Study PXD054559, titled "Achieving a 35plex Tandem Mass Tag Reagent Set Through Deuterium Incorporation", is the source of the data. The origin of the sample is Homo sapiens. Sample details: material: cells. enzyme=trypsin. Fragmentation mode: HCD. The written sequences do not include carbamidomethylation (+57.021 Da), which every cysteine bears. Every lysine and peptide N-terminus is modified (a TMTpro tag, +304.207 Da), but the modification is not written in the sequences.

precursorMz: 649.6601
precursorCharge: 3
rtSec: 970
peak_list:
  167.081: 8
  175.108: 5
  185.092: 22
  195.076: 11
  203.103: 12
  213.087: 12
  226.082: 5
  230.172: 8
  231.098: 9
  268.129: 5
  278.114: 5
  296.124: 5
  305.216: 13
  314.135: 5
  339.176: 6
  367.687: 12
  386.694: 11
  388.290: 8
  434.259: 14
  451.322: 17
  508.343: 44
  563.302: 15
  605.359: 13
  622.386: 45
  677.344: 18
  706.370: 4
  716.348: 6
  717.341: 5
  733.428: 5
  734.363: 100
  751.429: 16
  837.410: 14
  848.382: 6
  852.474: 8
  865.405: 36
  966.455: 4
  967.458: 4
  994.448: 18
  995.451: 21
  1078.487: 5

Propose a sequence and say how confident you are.
1. EENGMETTENGK (high)

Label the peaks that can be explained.
internal TT-CO = 175.108, internal TT-H2O = 185.092, internal TT = 203.103, internal ET-H2O = 213.087, internal ET = 231.098, whole tag = 305.216, b1 = 434.259, y1 = 451.322, y2 = 508.343, b2 = 563.302, y3-NH3 = 605.359, y3 = 622.386, b3 = 677.344, a4 = 706.370, b4-H2O = 716.348, b4-NH3 = 717.341, b4 = 734.363, y4 = 751.429, a5 = 837.410, b5-NH3 = 848.382, y5 = 852.474, b5 = 865.405, a6 = 966.455, a6 M+1 = 967.458, b6 = 994.448, b6 M+1 = 995.451

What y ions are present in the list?
y1, y2, y3, y4 and y5.

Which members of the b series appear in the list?
b1, b2, b3, b4, b5 and b6.

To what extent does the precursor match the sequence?
The mass error is +1.9 ppm, as the calculated m/z is 649.6589.